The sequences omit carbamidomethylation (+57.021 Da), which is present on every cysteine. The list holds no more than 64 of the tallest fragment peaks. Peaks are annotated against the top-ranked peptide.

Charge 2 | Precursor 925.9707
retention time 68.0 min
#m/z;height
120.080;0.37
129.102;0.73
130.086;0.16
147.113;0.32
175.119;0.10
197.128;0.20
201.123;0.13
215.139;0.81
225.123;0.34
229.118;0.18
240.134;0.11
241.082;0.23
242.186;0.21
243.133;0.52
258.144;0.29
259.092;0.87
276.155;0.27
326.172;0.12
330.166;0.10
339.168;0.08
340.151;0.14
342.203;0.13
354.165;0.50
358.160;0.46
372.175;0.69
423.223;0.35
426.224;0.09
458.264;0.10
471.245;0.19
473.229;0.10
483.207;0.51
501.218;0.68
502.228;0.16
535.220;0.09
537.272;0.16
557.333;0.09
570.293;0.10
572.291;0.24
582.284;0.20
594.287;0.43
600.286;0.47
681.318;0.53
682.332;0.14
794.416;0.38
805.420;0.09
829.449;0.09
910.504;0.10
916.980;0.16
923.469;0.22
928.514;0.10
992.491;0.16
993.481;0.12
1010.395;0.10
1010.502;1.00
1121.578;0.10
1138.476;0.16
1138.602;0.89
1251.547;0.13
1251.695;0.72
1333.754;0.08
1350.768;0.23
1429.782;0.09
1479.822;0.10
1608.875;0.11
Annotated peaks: 147.113 y1 +K, 276.155 y2 +E, 423.223 y3 +F, 594.287 y5 +GN, 681.318 y6 +S, 243.133 b2 +EL, 372.175 b3 +E, 501.218 b4 +E, 600.286 b5 +V, 129.102 y1-H2O, 130.086 y1-NH3, 258.144 y2-H2O, 225.123 b2-H2O, 354.165 b3-H2O, 483.207 b4-H2O, 215.139 a2, 572.291 a5, 201.123 internal LS, 229.118 internal EV, 241.082 internal EE-H2O, 242.186 internal LK, 259.092 internal EE, 330.166 internal SEL, 340.151 internal EEV-H2O, 342.203 internal EVL, 358.160 internal EEV, 471.245 internal LEEV, 120.080 immonium F
Interpretation: ELEEVLKSELSGNFEK
Conf.: 0.99
Chemical formula: C81H131N19O30 | Theoretical neutral mass: 1849.9309 Da | Mass error: -2.2 ppm | Share of listed intensity explained: 61% | Organism: Homo sapiens | Observed mass: 1849.927 Da | Residues whose order the peaks leave open: E1-L2, L6-L10, G12-N13

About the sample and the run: The sample was sourced from Homo sapiens. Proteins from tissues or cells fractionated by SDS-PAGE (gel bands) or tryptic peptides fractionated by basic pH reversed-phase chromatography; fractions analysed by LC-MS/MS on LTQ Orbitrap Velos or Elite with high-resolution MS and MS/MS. Experimental condition: clinical group: histologically normal; time: fetal; material: gut; extract: basic reversed-phase peptide fractionation; method: basic reversed-phase fractionation, LTQ Orbitrap Elite; fraction: 07. Digestion enzyme: trypsin. Peptides were fragmented with HCD.